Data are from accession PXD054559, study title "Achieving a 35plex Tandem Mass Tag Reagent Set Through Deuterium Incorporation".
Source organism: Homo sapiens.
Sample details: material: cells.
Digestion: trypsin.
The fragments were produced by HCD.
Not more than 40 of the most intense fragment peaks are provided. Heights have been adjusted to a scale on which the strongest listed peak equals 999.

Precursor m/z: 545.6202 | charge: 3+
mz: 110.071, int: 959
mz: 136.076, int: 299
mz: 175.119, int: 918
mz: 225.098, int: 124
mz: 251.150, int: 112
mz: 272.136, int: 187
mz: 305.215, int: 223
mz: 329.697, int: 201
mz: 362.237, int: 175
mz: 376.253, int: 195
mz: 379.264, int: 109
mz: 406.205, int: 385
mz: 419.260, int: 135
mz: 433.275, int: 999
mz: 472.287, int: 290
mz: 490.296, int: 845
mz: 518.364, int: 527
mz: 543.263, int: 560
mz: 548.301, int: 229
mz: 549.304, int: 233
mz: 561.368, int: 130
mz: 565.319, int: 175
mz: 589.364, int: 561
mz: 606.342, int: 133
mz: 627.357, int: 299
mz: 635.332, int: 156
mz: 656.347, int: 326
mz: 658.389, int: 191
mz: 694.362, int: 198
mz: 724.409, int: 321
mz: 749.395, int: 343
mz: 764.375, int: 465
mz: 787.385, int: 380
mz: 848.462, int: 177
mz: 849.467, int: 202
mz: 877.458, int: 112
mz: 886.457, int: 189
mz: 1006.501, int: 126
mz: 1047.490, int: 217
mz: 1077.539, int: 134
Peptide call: [+304.2071]-GQVC[+57.0215]VMIHSGSR
Posterior probability: 0.99
Formula: C61[13C]7H116N20[15N]2O20S2; Monoisotopic mass: 1633.8353 Da; Precursor mass error: +2.1 ppm; Explained intensity: 55%; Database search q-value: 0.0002; Protein: RNA-splicing ligase RtcB homolog (RTCB, Q9Y3I0); Residues whose order the peaks leave open: S9-S11
Matched peaks:
mz: 110.071, int: 959 [immonium H]
mz: 136.076, int: 299 [?]
mz: 175.119, int: 918 [y(1)]
mz: 225.098, int: 124 [int. HS]
mz: 251.150, int: 112 [int. IH]
mz: 272.136, int: 187 [y(5)++]
mz: 305.215, int: 223 [intact tag]
mz: 329.697, int: 201 [?]
mz: 362.237, int: 175 [b(1)]
mz: 376.253, int: 195 [?]
mz: 379.264, int: 109 [?]
mz: 406.205, int: 385 [y(4)]
mz: 419.260, int: 135 [?]
mz: 433.275, int: 999 [?]
mz: 472.287, int: 290 [b(2)-H2O]
mz: 490.296, int: 845 [b(2)]
mz: 518.364, int: 527 [?]
mz: 543.263, int: 560 [y(5)]
mz: 548.301, int: 229 [?]
mz: 549.304, int: 233 [?]
mz: 561.368, int: 130 [a(3)]
mz: 565.319, int: 175 [?]
mz: 589.364, int: 561 [b(3)]
mz: 606.342, int: 133 [?]
mz: 627.357, int: 299 [?]
mz: 635.332, int: 156 [?]
mz: 656.347, int: 326 [y(6)]
mz: 658.389, int: 191 [?]
mz: 694.362, int: 198 [?]
mz: 724.409, int: 321 [?]
mz: 749.395, int: 343 [b(4)]
mz: 764.375, int: 465 [?]
mz: 787.385, int: 380 [y(7)]
mz: 848.462, int: 177 [b(5)]
mz: 849.467, int: 202 [?]
mz: 877.458, int: 112 [?]
mz: 886.457, int: 189 [y(8)]
mz: 1006.501, int: 126 [?]
mz: 1047.490, int: 217 [?]
mz: 1077.539, int: 134 [?]